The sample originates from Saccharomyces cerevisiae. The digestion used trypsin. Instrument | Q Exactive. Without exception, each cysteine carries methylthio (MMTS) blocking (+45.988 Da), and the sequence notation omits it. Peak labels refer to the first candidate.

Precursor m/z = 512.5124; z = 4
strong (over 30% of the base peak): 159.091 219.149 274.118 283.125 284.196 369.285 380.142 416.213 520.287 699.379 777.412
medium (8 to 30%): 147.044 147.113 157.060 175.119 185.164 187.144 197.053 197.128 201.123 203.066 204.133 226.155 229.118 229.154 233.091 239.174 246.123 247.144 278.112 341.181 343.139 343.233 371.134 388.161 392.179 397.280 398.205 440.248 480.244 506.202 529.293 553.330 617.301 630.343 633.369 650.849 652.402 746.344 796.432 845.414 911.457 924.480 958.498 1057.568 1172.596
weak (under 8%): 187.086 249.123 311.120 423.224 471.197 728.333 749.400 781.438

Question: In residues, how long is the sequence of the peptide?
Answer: Peptide length = 17 residues.

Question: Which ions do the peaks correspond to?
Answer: 520.29: y9-H2O++, 699.38: y12++, 159.09: W immonium, 617.30: y5, 845.41: y7, 746.34: y6, 1172.60: y10, 480.24: y4, 147.11: y1, 958.50: y8, 553.33: internal-PKDVL, 278.11: b2, 529.29: y9++, 440.25: internal-VPKD, 341.18: internal-PKD, 388.16: internal-NSW, 652.40: internal-PKDVLV, 650.85: y11++, 1057.57: y9, 423.22: y3, 728.33: y6-H2O, 471.20: internal-EHGF

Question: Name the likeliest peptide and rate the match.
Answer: YNSWVPKDVLVEHGFEK (prob. 99%)

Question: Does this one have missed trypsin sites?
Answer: Missed sites: 1, after K7.

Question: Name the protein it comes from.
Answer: [NU+] prion formation protein 1 (NEW1, Q08972), residues 970 to 986.